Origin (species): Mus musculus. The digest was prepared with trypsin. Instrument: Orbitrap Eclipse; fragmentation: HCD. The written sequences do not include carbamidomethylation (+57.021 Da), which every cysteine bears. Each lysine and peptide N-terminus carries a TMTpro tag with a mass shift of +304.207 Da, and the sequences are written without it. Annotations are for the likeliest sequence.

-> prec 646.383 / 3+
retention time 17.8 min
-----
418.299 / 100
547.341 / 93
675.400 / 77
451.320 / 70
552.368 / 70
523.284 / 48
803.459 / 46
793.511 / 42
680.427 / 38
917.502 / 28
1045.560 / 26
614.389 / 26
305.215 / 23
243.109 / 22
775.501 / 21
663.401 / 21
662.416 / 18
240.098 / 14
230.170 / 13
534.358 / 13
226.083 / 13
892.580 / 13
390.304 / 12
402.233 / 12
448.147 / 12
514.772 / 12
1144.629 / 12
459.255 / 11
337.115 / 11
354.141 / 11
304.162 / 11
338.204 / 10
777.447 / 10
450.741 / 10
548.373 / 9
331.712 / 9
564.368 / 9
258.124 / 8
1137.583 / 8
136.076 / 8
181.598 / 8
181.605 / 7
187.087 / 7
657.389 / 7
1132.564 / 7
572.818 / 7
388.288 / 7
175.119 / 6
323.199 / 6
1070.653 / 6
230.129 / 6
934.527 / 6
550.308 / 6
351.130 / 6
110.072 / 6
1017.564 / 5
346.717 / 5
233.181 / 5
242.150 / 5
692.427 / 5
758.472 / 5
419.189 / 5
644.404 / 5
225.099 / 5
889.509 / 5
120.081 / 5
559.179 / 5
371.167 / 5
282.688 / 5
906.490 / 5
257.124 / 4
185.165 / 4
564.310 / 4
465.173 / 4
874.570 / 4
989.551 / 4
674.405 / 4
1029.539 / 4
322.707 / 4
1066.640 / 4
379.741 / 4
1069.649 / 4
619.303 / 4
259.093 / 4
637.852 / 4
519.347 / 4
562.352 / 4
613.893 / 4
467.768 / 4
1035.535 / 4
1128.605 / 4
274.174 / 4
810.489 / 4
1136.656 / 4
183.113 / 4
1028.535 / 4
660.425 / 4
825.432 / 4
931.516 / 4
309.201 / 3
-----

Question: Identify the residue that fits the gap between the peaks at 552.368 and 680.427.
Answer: The spacing comes out at 128.059. That corresponds to glutamine (Q), residue mass 128.059.

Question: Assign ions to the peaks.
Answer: y1 = 451.320; y2 = 552.368; y3 = 680.427; y4 = 793.511; y5 = 892.580; b1 = 418.299; b2 = 547.341; b3 = 675.400; b4 = 803.459; b5 = 917.502; b6 = 1045.560; b7 = 1144.629; y2-H2O = 534.358; y3-H2O = 662.416; y3-NH3 = 663.401; y3-H2O 2+ = 331.712; y4-H2O = 775.501; y5-H2O = 874.570; b3-H2O = 657.389; b6-NH3 = 1028.535; a1 = 390.304; a2 = 519.347; a5 = 889.509; a6 = 1017.564; int LQ = 242.150; int QN = 243.109; int QQ = 257.124; int QQN = 371.167; cleaved tag = 305.215; b6-NH3 13C = 1029.539

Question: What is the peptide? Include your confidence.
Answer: LEQQNQVLQTK
Assignment confidence: 99%

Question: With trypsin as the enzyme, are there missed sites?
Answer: No, none.